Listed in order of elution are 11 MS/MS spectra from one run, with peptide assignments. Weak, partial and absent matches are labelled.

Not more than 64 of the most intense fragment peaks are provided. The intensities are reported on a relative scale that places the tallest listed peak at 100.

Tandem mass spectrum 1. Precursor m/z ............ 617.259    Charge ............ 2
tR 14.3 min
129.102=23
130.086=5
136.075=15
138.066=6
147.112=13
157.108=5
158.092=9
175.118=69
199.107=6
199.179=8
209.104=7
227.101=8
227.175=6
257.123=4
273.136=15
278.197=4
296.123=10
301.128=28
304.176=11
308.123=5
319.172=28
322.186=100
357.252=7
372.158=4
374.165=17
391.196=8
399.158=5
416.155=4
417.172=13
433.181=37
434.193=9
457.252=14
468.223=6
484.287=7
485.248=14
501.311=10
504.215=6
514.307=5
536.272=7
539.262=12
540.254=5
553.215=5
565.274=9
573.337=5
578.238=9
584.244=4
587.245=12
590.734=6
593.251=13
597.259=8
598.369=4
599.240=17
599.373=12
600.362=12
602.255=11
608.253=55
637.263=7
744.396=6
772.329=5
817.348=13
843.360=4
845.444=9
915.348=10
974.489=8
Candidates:
1. KGQAVDYDGSR, carrying a calcium ion in place of two protons (+37.947 Da) at an undetermined site (0.90)
From protein: Protein disulfide-isomerase A4 (Pdia4, P08003); Observed mass: 1232.503 Da
Peaks accounted for:
136.08,imm. Y
157.11,y1-H2O
158.09,y1-NH3
175.12,y1
257.12,internal GQA
319.17,y3
416.16,y7-H2O 2+
417.17,y4-NH3
434.19,y4
484.29,b5
553.22,y10 2+
597.26,y5
608.25,parent-H2O 2+
637.26,b6
915.35,b8

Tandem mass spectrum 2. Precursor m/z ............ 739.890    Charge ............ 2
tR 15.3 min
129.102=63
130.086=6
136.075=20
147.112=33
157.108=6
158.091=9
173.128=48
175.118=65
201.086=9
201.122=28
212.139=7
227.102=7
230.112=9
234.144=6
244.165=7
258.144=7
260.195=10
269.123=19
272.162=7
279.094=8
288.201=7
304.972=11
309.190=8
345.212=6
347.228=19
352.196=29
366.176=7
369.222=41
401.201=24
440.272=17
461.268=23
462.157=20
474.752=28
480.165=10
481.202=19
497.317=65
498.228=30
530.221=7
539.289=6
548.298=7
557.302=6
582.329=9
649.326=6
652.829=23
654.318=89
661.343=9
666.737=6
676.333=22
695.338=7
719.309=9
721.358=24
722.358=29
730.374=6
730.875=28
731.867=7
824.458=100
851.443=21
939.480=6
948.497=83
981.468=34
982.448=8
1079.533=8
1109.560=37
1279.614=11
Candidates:
1. GVPERDPTEKPPR at M+1 (0.99)
Elemental formula: C63H104N20O21; Monoisotopic mass: 1476.7685 Da; Bond coverage: 7 of 12; Observed mass: 1477.765 Da (M+1 peak)
Peaks accounted for:
129.10,a2
157.11,y1-H2O
158.09,y1-NH3
175.12,y1
227.10,internal PE
258.14,internal EK
352.20,y3-NH3
369.22,y3
497.32,y4
498.23,internal PERD
539.29,b5
548.30,y9 2+
652.83,y11-NH3 2+
654.32,b6
661.34,y11 2+
730.37,parent-H2O 2+
730.88,parent-NH3 2+
824.46,y7
939.48,y8
981.47,b9
1109.56,b10

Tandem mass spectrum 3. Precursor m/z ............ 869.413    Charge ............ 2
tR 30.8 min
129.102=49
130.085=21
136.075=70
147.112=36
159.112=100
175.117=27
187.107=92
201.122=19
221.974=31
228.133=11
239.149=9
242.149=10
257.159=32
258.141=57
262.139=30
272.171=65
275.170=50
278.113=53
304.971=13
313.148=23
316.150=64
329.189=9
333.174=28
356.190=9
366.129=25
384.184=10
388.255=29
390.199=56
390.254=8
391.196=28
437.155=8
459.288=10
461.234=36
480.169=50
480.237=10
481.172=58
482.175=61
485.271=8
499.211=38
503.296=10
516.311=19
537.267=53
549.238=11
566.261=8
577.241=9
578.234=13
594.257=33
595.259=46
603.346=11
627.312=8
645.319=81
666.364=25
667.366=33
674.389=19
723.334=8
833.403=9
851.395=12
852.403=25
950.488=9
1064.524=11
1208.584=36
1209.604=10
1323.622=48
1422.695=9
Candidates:
1. SVEVDGSNFEASGPSKK (0.99)
Elemental formula: C73H116N20O29; Monoisotopic mass: 1736.8217 Da; Bond coverage: 11 of 16; From protein: Interleukin enhancer-binding factor 3 (Ilf3, Q9Z1X4); Observed mass: 1736.811 Da
Peaks accounted for:
129.10,y1-H2O
130.09,y1-NH3
147.11,y1
159.11,a2
187.11,b2
313.15,internal ASGP
316.15,b3
459.29,y4
516.31,y5
603.35,y6
674.39,y7
950.49,y9
1064.52,y10
1208.58,y12
1323.62,y13
1422.70,y14

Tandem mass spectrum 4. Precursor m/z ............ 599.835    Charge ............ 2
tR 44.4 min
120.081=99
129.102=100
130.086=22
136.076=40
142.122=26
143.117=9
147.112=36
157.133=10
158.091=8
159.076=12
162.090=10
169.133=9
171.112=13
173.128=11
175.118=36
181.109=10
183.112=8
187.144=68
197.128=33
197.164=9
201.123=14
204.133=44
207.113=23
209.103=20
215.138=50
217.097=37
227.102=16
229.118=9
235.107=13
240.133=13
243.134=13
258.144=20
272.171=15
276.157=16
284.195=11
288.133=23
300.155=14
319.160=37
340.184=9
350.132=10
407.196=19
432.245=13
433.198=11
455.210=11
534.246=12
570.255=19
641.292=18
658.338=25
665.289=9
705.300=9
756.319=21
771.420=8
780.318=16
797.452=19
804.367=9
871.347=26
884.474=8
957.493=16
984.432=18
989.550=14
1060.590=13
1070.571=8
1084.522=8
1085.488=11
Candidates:
1. KLGELPELN(+0.98)GK (0.99)
Elemental formula: C53H91N13O18; Monoisotopic mass: 1197.6605 Da; Bond coverage: 8 of 10; From protein: Alpha-globin transcription factor CP2 (Tfcp2, Q9ERA0); Observed mass: 1197.655 Da
Peaks accounted for:
129.10,y1-H2O
130.09,y1-NH3
147.11,y1
204.13,y2
319.16,y3
432.25,y4
658.34,y6
771.42,y7
957.49,y9
1070.57,y10

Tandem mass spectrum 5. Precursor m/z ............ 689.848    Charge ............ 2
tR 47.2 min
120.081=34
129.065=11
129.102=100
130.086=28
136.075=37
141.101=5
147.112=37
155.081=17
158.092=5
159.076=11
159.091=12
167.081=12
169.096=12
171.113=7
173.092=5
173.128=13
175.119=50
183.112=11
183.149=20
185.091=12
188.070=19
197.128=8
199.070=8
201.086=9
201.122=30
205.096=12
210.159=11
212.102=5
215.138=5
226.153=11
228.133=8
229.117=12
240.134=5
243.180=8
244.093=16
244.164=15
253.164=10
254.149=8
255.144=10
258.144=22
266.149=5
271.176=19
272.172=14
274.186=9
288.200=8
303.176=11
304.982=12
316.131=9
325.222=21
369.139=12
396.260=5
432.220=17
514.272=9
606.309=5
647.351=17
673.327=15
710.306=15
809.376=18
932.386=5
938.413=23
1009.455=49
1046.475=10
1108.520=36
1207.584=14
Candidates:
1. (+43.01)-KVVAEVYDQER (0.85)
2. another sequence or form (0.15)
Elemental formula: C59H95N17O21; Monoisotopic mass: 1377.6888 Da; Bond coverage: 8 of 10; From protein: Poly(U)-binding-splicing factor PUF60 (Puf60, Q3UEB3); Observed mass: 1377.681 Da
Peaks accounted for:
136.08,imm. Y
158.09,y1-NH3
175.12,y1
243.18,a2
253.16,b2-H2O
254.15,b2-NH3
271.18,b2
432.22,y3
710.31,y5
809.38,y6
938.41,y7
1009.46,y8
1108.52,y9
1207.58,y10

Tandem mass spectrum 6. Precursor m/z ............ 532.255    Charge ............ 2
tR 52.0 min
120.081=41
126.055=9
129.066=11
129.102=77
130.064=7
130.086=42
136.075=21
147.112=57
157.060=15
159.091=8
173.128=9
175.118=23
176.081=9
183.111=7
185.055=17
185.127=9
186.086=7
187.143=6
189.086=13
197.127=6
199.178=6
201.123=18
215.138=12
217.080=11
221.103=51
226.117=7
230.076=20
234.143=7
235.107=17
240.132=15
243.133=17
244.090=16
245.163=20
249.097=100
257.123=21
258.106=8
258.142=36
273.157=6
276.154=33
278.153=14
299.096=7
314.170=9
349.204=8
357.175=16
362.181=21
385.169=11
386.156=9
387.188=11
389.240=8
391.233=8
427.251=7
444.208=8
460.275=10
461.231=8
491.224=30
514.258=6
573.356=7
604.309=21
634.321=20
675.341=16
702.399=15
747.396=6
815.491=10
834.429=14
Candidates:
1. NN(+0.98)SLNELMK (0.75)
2. N(+0.98)NSLNELMK (0.20)
Same sequence; the site is what is uncertain.
From protein: Protein strawberry notch homolog 1 (Sbno1, Q689Z5); Observed mass: 1062.495 Da
Peaks accounted for, assuming the first:
129.10,y1-H2O
130.09,y1-NH3
147.11,y1
230.08,b2
278.15,y2
299.10,b3-H2O
391.23,y3
634.32,y5
747.40,y6
834.43,y7

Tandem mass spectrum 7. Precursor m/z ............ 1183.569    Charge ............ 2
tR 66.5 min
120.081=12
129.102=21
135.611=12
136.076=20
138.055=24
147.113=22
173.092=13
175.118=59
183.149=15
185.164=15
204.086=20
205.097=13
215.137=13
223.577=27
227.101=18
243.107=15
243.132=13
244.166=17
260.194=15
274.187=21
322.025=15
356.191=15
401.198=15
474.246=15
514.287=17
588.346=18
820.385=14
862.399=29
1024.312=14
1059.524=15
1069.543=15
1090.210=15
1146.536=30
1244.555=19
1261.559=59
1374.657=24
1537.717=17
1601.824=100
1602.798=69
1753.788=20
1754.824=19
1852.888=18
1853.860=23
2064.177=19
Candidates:
1. LTEAVVTDYLN(+0.98)SGNANDAVSGVR (0.98)
Elemental formula: C99H160N28O39; Monoisotopic mass: 2365.1397 Da; Bond coverage: 11 of 22; From protein: Eukaryotic translation initiation factor 4 gamma 2 (Eif4g2, Q62448); Observed mass: 2365.123 Da
Peaks accounted for:
136.08,imm. Y
175.12,y1
215.14,b2
243.11,internal GNA
274.19,y2
514.29,b5
588.35,y6
1059.52,y11
1146.54,y12
1244.56,y13-NH3
1261.56,y13
1374.66,y14
1537.72,y15
1753.79,y17
1852.89,y18

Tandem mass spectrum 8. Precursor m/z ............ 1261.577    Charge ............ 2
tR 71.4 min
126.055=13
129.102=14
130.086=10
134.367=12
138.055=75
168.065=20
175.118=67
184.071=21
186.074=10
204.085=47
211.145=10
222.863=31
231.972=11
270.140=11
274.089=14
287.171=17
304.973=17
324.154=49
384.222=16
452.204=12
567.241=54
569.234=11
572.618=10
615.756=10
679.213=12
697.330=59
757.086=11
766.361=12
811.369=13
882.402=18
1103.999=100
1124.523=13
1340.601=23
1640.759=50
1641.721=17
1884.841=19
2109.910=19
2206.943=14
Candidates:
1. GSGLPPEGADGSGVSELEANPFYDR at M+1 (0.90)
Elemental formula: C108H161N29O41; Monoisotopic mass: 2520.1405 Da; Bond coverage: 10 of 24; From protein: ATP synthase mitochondrial F1 complex assembly factor 1 (Atpaf1, Q811I0); Observed mass: 2521.139 Da (M+1 peak)
Peaks accounted for:
175.12,y1
184.07,b3-H2O
211.15,internal LP
324.15,internal PPE
567.24,internal PPEGAD
697.33,y5
766.36,b9
811.37,y6
882.40,y7
1104.00,y21 2+
1124.52,y9
1340.60,y11
1640.76,y15
2109.91,y20
2206.94,y21

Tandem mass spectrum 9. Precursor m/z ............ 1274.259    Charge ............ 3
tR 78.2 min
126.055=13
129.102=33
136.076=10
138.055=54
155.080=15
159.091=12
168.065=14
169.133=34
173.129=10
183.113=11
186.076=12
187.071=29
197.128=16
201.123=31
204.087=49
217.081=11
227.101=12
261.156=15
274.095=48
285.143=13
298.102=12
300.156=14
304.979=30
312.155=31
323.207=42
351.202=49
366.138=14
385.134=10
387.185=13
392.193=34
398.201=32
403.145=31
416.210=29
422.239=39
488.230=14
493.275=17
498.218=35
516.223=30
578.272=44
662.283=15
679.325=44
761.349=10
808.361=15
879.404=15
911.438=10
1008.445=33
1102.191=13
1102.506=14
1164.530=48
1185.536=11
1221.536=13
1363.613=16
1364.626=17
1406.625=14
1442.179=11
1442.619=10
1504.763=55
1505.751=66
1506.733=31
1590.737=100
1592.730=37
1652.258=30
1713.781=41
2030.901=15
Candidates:
1. LSEGEPGPVAAGEQLSEHPVEDPESLGVEAETWMNK at M+2 (0.90)
Elemental formula: C164H252N42O61S; Monoisotopic mass: 3817.7629 Da; Bond coverage: 14 of 35; From protein: Unconventional myosin-IXb (Myo9b, Q9QY06); Observed mass: 3819.755 Da (M+2 peak)
Peaks accounted for:
129.10,y1-H2O
159.09,imm. W
173.13,a2
183.11,b2-H2O
201.12,b2
261.16,y2
300.16,internal VEA
312.16,b3-H2O
351.20,internal PGPV
387.19,b4
392.19,y3
403.15,internal SEGE
422.24,internal PGPVA
488.23,a5
493.28,internal PGPVAA
498.22,b5-H2O
516.22,b5
578.27,y4
662.28,y5-NH3
679.33,y5
808.36,y6
879.40,y7
1008.45,y8
1164.53,y10
1364.63,y12
1590.74,y14
1652.26,y31 2+
2030.90,y18

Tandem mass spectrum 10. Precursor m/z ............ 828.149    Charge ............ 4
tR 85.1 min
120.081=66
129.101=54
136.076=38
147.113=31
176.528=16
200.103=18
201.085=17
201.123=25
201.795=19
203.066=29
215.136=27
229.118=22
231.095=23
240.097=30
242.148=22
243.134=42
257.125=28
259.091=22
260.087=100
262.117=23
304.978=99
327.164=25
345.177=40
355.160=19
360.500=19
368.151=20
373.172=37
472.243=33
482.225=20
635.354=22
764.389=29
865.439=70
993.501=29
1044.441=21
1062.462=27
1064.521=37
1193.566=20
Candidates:
1. SDGLVTDSSAELQALEQQLEEAQTENFNIK at M+2 (0.90)
Elemental formula: C139H223N37O56; Monoisotopic mass: 3306.5739 Da; Bond coverage: 12 of 29; From protein: Early endosome antigen 1 (Eea1, Q8BL66); Observed mass: 3308.567 Da (M+2 peak)
Peaks accounted for:
120.08,imm. F
129.10,y1-H2O
147.11,y1
200.10,internal QA
201.09,internal AE
201.12,internal VT
203.07,b2
231.10,internal TE
242.15,internal LQ
243.13,internal EL
257.13,internal QQ
259.09,internal EE
260.09,b3
262.12,internal NF
345.18,a4
355.16,b4-H2O
373.17,b4
472.24,b5
635.35,y5
764.39,y6
865.44,y7
993.50,y8
1044.44,b11-H2O
1062.46,b11
1064.52,y9
1193.57,y10

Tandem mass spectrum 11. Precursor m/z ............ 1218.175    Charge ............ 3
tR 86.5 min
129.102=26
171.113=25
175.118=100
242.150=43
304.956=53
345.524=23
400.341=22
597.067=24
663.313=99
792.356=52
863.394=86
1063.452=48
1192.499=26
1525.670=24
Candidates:
1. AGIIEEMLEDTFESMDDQEEM(+15.99)EEAAEMEIDR at M+1 (0.30)
2. AGIIEEM(+15.99)LEDTFESMDDQEEMEEAAEMEIDR at M+1 (0.15)
3. AGIIEEMLEDTFESM(+15.99)DDQEEMEEAAEMEIDR at M+1 (0.15)
4. another sequence or form (0.40)
Same sequence; the site is what is uncertain.
Observed mass: 3651.503 Da (M+1 peak)
Peaks accounted for, assuming the first:
171.11,internal GI
175.12,y1
242.15,b3
663.31,y5
792.36,y6
863.39,y7
1192.50,y10

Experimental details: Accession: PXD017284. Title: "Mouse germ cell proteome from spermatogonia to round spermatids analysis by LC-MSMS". Sample species: Mus musculus. Digestion of the proteins employed trypsin. Which instrument and fragmentation? Q Exactive HF and HCD.